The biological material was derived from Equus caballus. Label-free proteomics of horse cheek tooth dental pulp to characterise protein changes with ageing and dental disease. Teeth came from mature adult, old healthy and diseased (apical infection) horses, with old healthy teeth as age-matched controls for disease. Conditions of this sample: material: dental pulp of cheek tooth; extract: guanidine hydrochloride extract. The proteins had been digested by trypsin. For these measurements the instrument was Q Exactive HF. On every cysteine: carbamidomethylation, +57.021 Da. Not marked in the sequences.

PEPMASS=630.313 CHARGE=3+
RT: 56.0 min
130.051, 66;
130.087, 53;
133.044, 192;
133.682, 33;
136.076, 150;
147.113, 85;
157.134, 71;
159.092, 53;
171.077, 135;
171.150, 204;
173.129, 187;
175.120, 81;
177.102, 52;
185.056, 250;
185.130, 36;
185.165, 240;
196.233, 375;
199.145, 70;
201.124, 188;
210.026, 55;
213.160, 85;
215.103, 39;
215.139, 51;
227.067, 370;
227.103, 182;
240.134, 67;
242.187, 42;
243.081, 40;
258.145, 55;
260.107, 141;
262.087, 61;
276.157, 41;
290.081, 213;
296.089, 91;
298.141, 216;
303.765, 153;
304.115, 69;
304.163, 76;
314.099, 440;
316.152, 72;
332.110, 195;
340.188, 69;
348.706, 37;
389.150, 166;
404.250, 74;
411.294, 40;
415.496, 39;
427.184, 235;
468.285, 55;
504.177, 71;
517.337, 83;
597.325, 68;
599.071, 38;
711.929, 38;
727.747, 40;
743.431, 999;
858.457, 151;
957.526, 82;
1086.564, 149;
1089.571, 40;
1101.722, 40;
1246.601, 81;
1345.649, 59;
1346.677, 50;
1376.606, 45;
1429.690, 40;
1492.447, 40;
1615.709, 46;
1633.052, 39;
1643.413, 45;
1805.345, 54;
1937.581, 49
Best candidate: (ac)-SDSLVVCEVDPELKEK (99%)
Mods: acetylation on the N-terminus
Monoisotopic mass: 1887.9136 Da
Intensity explained: 50%
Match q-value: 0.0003
Protein match: Glia maturation factor gamma (GMFG, A0A3Q2HNJ9)
Measured neutral mass: 1887.917 Da
Order not fixed by the main ion series: D2-S3, L4-V6, P11-E12
Fragment assignments: {"y(1)": 147.113, "y(2)": 276.157, "y(3)": 404.250, "y(4)": 517.337, "y(6)": 743.431, "y(7)": 858.457, "y(8)": 957.526, "y(9)": 1086.564, "y(10)": 1246.601, "b(1)": 130.051, "b(3)": 332.110, "y(1)-NH3": 130.087, "y(2)-H2O": 258.145, "b(2)-H2O": 227.067, "b(3)-H2O": 314.099, "b(4)-H2O": 427.184, "a(3)": 304.115, "internal DSL-H2O": 298.141, "internal DSL": 316.152, "internal PEL": 340.188, "internal VCE": 389.150, "internal PELK": 468.285, "internal CEVD": 504.177, "internal PELKE": 597.325, "C(cam) immonium": 133.044}